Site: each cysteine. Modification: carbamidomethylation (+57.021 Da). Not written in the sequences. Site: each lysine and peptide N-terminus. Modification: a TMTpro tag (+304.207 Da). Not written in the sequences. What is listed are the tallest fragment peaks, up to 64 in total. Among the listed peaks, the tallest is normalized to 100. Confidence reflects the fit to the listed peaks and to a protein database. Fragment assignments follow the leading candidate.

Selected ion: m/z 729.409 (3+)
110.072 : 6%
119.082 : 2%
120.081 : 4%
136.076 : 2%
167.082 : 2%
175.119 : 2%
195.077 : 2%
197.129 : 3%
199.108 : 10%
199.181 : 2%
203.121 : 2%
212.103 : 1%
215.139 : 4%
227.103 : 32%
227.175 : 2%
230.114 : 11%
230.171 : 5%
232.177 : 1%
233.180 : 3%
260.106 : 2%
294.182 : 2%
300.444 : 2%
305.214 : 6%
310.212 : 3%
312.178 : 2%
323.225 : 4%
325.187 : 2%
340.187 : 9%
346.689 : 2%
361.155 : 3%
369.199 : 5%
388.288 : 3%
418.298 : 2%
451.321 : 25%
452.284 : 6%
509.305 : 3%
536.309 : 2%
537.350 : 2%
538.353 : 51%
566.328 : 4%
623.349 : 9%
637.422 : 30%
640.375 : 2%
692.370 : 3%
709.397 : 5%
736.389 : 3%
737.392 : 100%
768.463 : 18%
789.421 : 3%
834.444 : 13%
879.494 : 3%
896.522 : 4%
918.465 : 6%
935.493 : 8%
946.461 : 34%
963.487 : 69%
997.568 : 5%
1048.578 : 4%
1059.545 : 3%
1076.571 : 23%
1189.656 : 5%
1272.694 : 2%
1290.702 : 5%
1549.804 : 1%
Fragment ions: y1+ +K at 451.32, y2+ +S at 538.35, y3+ +V at 637.42, y4+ +M at 768.46, y5+ +Q at 896.52, y6+ +T at 997.57, b1+ +F at 452.28, b2+ +G at 509.31, b3+ +G at 566.33, b4+ +G at 623.35, b5+ +N at 737.39, b6+ +P at 834.44, b7+ +E at 963.49, b8+ +L at 1076.57, b9+ +L at 1189.66, b10+ +T at 1290.70, b12+ +QM at 1549.80, y3-H2O++ at 310.21, y5-NH3+ at 879.49, b7-NH3+ at 946.46, b8-NH3+ at 1059.55, b10-H2O+ at 1272.69, a5+ at 709.40, a7+ at 935.49, a8+ at 1048.58, internal LT-H2O at 197.13, internal PE-CO at 199.11, internal LL-CO at 199.18, internal NP at 212.10, internal LT at 215.14, internal PE at 227.10, internal LL at 227.18, internal TQ at 230.11, internal QM at 260.11, internal PEL at 340.19, internal TQM at 361.16, F immonium at 120.08, whole tag at 305.21
Leading candidate: FGGGNPELLTQMVSK [99%]
PTMs: only the fixed ones; Chemical formula: C85[13C]14H162N20[15N]4O28S; Calculated monoisotopic mass: 2185.2062 Da; Matched intensity: 88%; Cleavages seen: 14 of 14; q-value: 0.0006; Protein's organism: Homo sapiens; Stretches of unproven order: none

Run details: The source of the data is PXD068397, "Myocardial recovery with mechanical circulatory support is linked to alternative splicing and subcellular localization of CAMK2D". The specimen is from Homo sapiens. Digested with trypsin. These spectra were measured on Q Exactive HF-X. Processing: isotope clusters collapsed and converted to charge 1; other peaks left as measured.